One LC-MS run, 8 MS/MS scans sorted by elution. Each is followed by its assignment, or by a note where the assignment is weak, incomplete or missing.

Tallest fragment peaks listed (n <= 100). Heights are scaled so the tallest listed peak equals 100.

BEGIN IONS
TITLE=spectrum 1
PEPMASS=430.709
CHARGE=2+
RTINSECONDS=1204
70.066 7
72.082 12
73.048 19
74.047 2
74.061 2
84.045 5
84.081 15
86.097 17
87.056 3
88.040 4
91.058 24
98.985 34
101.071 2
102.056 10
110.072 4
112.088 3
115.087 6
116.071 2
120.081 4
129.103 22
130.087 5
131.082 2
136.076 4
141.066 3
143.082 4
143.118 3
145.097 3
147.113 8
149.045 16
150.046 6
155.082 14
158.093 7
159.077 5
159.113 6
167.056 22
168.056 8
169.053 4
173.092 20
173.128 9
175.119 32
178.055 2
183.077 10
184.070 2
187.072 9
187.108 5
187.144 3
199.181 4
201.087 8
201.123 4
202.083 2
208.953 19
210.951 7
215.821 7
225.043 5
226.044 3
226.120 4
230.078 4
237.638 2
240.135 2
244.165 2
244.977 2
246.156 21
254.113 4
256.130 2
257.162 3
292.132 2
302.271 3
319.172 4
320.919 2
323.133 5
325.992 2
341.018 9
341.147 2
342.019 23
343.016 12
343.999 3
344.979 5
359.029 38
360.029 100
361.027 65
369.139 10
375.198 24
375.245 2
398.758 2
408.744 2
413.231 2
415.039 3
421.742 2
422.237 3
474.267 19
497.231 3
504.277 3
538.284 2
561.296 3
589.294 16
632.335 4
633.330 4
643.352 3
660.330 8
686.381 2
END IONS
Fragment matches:
175.119 → y1
246.156 → y2
375.198 → y3
474.267 → y4
237.638 → y4^2+
589.294 → y5
660.330 → y6
201.087 → b2
158.093 → y1-17
183.077 → b2-18
254.113 → b3-18
369.139 → b4-18
102.056 → a1
173.092 → a2
72.082 → imm. V
84.045 → imm. E-18
88.040 → imm. D
112.088 → imm. R-17
Likeliest peptide: EAADVEAR
Confidence in the match: high
Molecular formula: C34H57N11O15; Species: Ectocarpus siliculosus; Measured neutral mass: 859.403 Da; Termini: one end was not made by the enzyme; Stretches of unproven order: E1-A2

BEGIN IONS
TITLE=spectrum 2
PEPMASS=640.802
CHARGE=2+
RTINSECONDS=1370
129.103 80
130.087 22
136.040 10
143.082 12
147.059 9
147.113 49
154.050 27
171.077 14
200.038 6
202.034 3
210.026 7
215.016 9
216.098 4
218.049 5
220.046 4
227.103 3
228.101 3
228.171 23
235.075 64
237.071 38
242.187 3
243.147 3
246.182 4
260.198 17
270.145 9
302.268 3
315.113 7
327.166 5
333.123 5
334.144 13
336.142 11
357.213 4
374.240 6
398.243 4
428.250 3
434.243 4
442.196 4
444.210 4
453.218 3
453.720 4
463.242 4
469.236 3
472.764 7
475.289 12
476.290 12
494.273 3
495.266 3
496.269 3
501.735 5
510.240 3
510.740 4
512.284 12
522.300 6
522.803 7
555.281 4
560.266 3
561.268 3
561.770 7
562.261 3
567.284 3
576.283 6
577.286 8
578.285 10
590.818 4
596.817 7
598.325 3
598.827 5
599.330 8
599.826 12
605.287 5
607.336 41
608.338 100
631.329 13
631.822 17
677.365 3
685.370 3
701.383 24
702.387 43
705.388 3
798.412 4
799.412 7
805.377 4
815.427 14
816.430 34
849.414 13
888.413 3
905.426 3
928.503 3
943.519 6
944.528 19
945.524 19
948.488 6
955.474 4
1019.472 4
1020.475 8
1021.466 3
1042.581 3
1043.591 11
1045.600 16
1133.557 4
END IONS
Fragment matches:
147.113 → y1
246.182 → y2
434.243 → y4
677.365 → y6
849.414 → y8
948.488 → y9
561.770 → y10^2+
605.287 → y11^2+
333.123 → b3
129.103 → y1-18
130.087 → y1-17
228.171 → y2-18
315.113 → b3-18
Likeliest peptide: ASC[+71.0371]VGDKDGMVK
Confidence in the match: low
Measured neutral mass: 1279.589 Da

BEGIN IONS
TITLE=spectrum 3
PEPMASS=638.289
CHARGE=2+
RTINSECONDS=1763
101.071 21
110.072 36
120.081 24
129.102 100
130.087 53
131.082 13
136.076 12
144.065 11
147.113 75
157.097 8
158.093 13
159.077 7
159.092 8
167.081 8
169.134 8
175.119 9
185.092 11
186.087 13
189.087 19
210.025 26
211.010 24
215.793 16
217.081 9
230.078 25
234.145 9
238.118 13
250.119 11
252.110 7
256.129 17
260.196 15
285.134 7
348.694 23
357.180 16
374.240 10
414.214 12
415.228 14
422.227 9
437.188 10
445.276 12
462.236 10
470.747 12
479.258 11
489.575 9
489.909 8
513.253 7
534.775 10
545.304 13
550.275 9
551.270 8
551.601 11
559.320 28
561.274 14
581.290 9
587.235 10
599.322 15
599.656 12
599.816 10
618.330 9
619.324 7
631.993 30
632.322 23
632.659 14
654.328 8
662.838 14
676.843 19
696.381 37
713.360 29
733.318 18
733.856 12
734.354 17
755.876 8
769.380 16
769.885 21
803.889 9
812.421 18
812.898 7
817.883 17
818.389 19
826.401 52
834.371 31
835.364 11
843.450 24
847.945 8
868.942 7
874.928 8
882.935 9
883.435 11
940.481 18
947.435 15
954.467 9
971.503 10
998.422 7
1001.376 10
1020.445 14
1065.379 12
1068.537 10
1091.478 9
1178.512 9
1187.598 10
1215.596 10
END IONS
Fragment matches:
175.119 → y1
561.274 → y7
733.318 → y9
834.371 → y10
1020.445 → y11
1091.478 → y12
1178.512 → y13
185.092 → b2
256.129 → b3
158.093 → y1-17
167.081 → b2-18
238.118 → b3-18
157.097 → a2
159.092 → imm. W
Likeliest peptide: PSAWTGDGAGGSGR
Confidence in the match: fairly high
Molecular formula: C52H78N18O20; Species: Ectocarpus siliculosus; Measured neutral mass: 1274.563 Da; Stretches of unproven order: G6-D7, G8-G13

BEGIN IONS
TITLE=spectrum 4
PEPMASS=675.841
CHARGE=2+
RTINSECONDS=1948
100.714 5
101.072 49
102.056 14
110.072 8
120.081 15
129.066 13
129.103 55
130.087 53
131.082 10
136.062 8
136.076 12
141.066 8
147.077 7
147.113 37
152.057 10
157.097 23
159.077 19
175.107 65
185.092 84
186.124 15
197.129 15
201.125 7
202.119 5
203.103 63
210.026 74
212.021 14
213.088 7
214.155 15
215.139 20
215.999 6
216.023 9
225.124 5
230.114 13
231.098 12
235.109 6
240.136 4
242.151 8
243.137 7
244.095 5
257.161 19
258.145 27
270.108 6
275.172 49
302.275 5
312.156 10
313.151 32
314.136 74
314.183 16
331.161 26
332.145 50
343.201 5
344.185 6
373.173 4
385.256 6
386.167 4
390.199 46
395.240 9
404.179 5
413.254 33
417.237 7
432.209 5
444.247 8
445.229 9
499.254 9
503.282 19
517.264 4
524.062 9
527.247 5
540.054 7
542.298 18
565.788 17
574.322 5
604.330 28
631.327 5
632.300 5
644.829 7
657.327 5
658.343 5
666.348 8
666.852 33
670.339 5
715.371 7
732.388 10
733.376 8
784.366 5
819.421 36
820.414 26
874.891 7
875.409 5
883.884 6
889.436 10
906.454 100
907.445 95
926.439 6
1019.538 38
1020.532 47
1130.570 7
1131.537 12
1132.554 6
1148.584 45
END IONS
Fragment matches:
147.113 → y1
275.172 → y2
390.199 → y3
503.282 → y4
604.330 → y5
732.388 → y6
819.421 → y7
906.454 → y8
1019.538 → y9
1148.584 → y10
203.103 → b2
332.145 → b3
445.229 → b4
129.103 → y1-18
130.087 → y1-17
257.161 → y2-18
258.145 → y2-17
373.173 → y3-17
1130.570 → y10-18
565.788 → y10-18^2+
185.092 → b2-18
314.136 → b3-18
175.107 → a2
417.237 → a4
197.129 → TI-18 internal
201.125 → IS internal
202.119 → QT-28 internal
213.088 → TQ[+0.9840]-18 internal
215.139 → TI internal
230.114 → QT internal
231.098 → TQ[+0.9840] internal
244.095 → DQ internal
343.201 → QTI internal
344.185 → TQ[+0.9840]I internal
404.179 → SSQT internal
101.072 → imm. Q
1020.532 → y9 iso1
Likeliest peptide: TTQ[+0.9840]ISSQTIDQK
Confidence in the match: fairly high
Molecular formula: C55H95N15O24; Species: Ectocarpus siliculosus; Measured neutral mass: 1349.667 Da; Stretches of unproven order: none

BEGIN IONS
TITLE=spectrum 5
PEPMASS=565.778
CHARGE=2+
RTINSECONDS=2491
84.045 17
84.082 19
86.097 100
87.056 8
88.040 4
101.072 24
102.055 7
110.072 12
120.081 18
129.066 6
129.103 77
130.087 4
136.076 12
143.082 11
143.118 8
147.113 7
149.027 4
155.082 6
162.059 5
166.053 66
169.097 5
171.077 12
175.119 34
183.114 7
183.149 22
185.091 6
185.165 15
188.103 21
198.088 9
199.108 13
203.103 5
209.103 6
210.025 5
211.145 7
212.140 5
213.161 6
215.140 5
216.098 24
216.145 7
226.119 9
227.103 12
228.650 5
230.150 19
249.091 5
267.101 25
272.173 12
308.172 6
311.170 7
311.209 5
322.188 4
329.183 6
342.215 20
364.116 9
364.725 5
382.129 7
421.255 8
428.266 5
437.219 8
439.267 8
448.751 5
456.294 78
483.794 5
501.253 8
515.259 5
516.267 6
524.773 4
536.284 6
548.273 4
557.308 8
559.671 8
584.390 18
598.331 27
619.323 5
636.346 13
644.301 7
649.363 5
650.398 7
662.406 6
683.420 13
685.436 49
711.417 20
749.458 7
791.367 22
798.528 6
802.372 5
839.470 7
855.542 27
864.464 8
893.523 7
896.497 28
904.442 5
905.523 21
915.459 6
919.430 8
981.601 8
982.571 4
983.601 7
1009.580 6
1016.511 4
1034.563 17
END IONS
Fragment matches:
166.053 → y1
267.101 → y2
382.129 → y3
802.372 → y7
915.459 → y8
1016.511 → y9
216.098 → b2
329.183 → b3
636.346 → b6
864.464 → b8
102.055 → y1-64
203.103 → y2-64
249.091 → y2-18
364.116 → y3-18
198.088 → b2-18
311.170 → b3-18
619.323 → b6-17
87.056 → a1
188.103 → a2
308.172 → VHA internal
322.188 → HAI internal
421.255 → IVHA internal
86.097 → imm. L/I
88.040 → imm. D
110.072 → imm. H
Likeliest peptide: NTIVHAIDTM[+15.9949]
Confidence in the match: high
Molecular formula: C47H79N13O17S; Species: Ectocarpus siliculosus; Measured neutral mass: 1129.541 Da; Termini: one end was not made by the enzyme; Stretches of unproven order: V4-A6

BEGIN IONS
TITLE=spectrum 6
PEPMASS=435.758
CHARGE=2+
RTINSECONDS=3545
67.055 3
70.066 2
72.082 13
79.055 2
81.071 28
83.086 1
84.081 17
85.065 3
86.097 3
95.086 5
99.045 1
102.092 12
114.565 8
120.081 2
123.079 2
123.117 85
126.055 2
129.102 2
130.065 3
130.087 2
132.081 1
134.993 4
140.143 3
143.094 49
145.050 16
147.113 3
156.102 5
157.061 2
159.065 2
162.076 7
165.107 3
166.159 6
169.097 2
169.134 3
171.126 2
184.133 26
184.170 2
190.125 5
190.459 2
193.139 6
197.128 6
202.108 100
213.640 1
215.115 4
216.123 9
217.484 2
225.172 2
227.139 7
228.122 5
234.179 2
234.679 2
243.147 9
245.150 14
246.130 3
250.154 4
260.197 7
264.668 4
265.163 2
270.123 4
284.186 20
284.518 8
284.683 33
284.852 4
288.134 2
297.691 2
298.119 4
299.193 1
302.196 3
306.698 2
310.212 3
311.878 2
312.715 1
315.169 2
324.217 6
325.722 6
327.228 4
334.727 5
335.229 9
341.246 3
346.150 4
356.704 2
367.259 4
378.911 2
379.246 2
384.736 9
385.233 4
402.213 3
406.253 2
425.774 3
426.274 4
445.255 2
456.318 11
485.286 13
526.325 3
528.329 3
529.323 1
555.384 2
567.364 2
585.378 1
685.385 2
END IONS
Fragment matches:
147.113 → y1
260.197 → y2
456.318 → y4
555.384 → y5
129.102 → y1-18
130.087 → y1-17
298.119 → b2-18
288.134 → a2
70.066 → imm. P
72.082 → imm. V
84.081 → imm. K-17
86.097 → imm. L/I
Likeliest peptide: EWVPVLK
Confidence in the match: low
Measured neutral mass: 869.501 Da

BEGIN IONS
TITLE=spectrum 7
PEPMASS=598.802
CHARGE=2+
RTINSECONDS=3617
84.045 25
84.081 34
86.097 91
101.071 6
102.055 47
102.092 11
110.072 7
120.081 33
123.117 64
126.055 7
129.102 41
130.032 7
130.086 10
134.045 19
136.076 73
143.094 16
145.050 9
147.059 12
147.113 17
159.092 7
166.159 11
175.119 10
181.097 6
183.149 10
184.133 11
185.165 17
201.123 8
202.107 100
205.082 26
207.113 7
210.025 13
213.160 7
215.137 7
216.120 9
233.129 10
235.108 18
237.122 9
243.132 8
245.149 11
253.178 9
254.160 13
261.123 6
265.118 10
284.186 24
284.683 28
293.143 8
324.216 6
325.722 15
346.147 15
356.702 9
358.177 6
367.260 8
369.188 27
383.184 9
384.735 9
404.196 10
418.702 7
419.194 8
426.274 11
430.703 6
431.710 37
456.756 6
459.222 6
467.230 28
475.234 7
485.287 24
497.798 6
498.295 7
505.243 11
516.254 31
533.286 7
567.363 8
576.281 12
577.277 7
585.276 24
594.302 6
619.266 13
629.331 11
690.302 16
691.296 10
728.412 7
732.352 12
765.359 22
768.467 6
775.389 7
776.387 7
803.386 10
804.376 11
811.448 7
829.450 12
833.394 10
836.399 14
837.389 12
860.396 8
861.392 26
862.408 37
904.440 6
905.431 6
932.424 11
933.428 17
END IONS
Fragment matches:
134.045 → y1
205.082 → y2
516.254 → b5
629.331 → b6
728.412 → b7
829.450 → b8
811.448 → b8-18
84.081 → imm. K-17
86.097 → imm. L/I
136.076 → imm. Y
159.092 → imm. W
Likeliest peptide: SKGWGLVTYAD
Confidence in the match: medium
Measured neutral mass: 1195.589 Da

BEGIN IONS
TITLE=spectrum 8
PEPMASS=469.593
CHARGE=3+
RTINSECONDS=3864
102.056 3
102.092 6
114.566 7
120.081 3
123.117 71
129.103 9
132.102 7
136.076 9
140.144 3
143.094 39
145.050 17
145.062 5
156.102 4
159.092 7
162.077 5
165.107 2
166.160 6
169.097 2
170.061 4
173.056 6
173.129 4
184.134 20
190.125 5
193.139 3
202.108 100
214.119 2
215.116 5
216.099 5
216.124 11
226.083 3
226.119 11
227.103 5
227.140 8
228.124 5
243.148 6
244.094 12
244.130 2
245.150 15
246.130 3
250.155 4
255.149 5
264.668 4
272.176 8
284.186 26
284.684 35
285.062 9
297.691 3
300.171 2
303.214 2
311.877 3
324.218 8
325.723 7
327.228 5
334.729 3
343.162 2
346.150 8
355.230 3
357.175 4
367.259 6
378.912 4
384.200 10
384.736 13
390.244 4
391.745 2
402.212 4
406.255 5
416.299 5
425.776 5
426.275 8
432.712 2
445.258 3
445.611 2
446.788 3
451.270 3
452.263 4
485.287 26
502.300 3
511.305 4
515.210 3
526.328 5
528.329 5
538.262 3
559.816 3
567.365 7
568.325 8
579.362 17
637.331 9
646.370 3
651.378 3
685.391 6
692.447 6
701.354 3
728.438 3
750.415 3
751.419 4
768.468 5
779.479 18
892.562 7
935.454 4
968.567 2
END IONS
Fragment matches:
303.214 → y2
416.299 → y3
579.362 → y4
692.447 → y5
779.479 → y6
390.244 → y6^2+
892.562 → y7
446.788 → y7^2+
511.305 → y8^2+
568.325 → y9^2+
646.370 → y11^2+
173.056 → b2
515.210 → b5
129.103 → y1-18
502.300 → y8-18^2+
559.816 → y9-17^2+
145.062 → a2
244.130 → a3
102.056 → imm. E
136.076 → imm. Y
Likeliest peptide: N[+0.9840]GVNELSIYLRK
Confidence in the match: fairly high
Molecular formula: C62H103N17O20; Species: Ectocarpus siliculosus; Measured neutral mass: 1405.757 Da; Stretches of unproven order: R11-K12

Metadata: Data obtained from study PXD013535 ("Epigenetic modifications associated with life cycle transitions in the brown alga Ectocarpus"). The sample analysed here came from Ectocarpus siliculosus. The proteins had been digested by trypsin. Acquisition: HCD on Q Exactive HF-X.